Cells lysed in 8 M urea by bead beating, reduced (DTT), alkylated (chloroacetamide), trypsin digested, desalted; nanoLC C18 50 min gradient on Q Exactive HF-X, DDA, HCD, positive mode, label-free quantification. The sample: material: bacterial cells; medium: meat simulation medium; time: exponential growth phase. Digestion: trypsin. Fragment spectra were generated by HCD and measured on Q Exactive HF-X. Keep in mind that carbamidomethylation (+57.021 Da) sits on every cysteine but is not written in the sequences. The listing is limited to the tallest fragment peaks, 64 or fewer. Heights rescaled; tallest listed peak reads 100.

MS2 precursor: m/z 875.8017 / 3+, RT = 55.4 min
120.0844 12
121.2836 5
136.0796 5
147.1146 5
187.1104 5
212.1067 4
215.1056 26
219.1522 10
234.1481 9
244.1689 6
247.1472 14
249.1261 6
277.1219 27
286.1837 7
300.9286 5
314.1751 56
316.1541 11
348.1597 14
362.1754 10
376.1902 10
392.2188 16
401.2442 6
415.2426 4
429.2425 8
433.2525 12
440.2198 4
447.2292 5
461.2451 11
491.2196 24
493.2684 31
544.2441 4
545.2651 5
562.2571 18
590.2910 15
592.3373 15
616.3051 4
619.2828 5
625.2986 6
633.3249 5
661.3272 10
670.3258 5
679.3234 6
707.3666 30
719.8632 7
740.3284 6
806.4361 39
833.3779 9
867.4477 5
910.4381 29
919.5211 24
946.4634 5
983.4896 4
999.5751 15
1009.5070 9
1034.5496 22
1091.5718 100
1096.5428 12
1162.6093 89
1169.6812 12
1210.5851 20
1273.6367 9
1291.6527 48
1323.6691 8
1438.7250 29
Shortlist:
#1 NPDLADKDTTASQVGIGAVIFHDLK [strong, 90%]
Chemical formula: C115H185N31O39
Mass error: +14.7 ppm
Explained intensity: 6%
Bonds covered: 6 of 24
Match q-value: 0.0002
Protein match: Arginine--tRNA ligase (argS, A0AAW9K761)
Protein positions: 401-425
Annotation: 120.0844 F immonium, 147.1146 y1, 212.1067 b2, 440.2198 b4, 679.3234 b13^2+, 999.5751 y9, 1169.6812 y11
Further peaks fit a co-eluting peptide: VDVFEAGDIVDVTGTSK (2+, m/z 876.45): 215.1056 b2, 234.1481 y2, 314.1751 b3, 392.2188 y4, 461.2451 b4, 493.2684 y5, 590.2910 b5, 592.3373 y6, 661.3272 b6, 707.3666 y7, 806.4361 y8, 833.3779 b8, 919.5211 y9, 946.4634 b9, 1034.5496 y10, 1091.5718 y11, 1162.6093 y12, 1291.6527 y13, 1438.7250 y14